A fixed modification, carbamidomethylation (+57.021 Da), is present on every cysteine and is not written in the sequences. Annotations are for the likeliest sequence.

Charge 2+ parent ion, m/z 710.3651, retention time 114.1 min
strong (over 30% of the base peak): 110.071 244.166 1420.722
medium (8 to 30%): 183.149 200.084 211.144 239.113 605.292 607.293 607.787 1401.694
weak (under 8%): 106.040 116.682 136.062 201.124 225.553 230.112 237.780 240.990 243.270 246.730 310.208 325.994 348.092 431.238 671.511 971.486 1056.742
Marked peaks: [(244.166, "y2+"), (971.486, "y8+"), (605.292, "y10++"), (211.144, "b2+"), (431.238, "b4-H2O+"), (183.149, "a2+"), (239.113, "internal TH"), (110.071, "H immonium")]
Candidate peptides: {"PLTHLNEENQPK": "90%"}
Error: +0.2 ppm | Bond coverage: 3 of 11 | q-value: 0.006 | Source protein: Cyclic pyranopterin monophosphate synthase (moaC, Q48260) | Position in protein: 2-13 | Taxon: Helicobacter pylori

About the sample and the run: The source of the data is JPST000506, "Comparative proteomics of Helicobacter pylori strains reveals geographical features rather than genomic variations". The study profiles the whole proteomes of 7 Helicobacter pylori strains by LC-MS/MS. It searches the data against a non-redundant tryptic peptide database built from 52 sequenced H. pylori genomes, so that strains without a sequenced genome can also be analysed. Strains are clustered by proteome profile and compared with genome-based clustering, and phosphorylation sites are identified. Sample conditions: organism: Helicobacter pylori. The proteins had been digested by trypsin.